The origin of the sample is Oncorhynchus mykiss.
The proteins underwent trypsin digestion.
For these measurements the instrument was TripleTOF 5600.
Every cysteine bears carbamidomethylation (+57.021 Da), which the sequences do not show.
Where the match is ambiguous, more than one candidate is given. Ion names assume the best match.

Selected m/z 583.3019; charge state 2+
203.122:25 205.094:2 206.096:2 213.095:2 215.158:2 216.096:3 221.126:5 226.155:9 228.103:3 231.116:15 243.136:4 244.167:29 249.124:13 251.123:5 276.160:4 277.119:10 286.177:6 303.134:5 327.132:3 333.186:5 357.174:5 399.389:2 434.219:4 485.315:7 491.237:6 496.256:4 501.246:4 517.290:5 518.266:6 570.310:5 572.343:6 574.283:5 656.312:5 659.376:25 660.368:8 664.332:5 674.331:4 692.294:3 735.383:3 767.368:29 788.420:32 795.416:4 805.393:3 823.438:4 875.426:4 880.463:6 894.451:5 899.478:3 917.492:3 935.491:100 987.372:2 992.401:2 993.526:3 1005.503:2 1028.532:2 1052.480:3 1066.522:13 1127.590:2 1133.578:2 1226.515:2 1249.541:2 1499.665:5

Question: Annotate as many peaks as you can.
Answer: y2 +PK = 244.167, y5 +AGL = 485.315, y6 +S = 572.343, y7 +S = 659.376, y8 +E = 788.420, y9 +F = 935.491, y10 +M = 1066.522, b2 +VM = 231.116, y2-H2O = 226.155, a2 = 203.122, int. FE-CO = 249.124, int. FE = 277.119, int. SSAG = 303.134

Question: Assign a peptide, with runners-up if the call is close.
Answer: VMFESSAGLPK
Confidence in the match: 0.99
Alternative assignments: none

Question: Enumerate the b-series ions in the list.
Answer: b2.

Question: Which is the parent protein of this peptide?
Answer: Phosphatidylinositol-3,4,5-trisphosphate 3-phosphatase (A0A8K9XQW6), residues 435 to 445 (other genes whose proteins hold it: 4).